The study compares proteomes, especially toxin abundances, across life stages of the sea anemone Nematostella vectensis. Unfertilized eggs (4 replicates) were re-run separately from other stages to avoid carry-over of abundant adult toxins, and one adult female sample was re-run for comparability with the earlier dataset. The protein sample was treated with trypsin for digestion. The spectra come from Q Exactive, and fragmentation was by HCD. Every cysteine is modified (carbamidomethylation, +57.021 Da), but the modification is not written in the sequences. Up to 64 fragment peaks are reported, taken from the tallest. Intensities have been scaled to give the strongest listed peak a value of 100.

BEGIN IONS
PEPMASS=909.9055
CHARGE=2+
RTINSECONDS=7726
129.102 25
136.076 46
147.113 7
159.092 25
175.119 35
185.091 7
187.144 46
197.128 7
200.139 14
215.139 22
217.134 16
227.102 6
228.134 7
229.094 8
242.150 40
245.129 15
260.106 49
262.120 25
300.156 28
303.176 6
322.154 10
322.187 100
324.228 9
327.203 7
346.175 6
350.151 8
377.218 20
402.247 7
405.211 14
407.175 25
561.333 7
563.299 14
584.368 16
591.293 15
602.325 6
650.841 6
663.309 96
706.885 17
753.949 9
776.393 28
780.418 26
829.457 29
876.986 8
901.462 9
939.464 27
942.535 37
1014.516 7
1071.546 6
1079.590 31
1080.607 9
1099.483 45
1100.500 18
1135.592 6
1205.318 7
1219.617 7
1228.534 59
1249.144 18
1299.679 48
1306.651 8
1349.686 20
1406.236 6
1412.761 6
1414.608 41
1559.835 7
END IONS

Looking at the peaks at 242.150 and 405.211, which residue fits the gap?
The gap amounts to 163.061; the matching residue is tyrosine (Y) at residue mass 163.063.

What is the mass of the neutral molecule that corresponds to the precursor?
In daltons, 1817.796, from (m/z − 1.00728) × 2.

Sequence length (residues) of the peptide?
Its length is 14 residues.

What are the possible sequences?
* AGLYWECYLPEDFR - probable, 90%

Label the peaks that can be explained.
y_1 175.119, y_2 322.187, y_5 663.309, y_6 776.393, y_7 939.464, y_8 1099.483, y_9 1228.534, y_10 1414.608, b_3 242.150, b_4 405.211, b_5 591.293, a_4 377.218, a_5 563.299, internal PE 227.102, internal YW-CO 322.154, internal YW 350.151, imm(Y) 136.076, imm(W) 159.092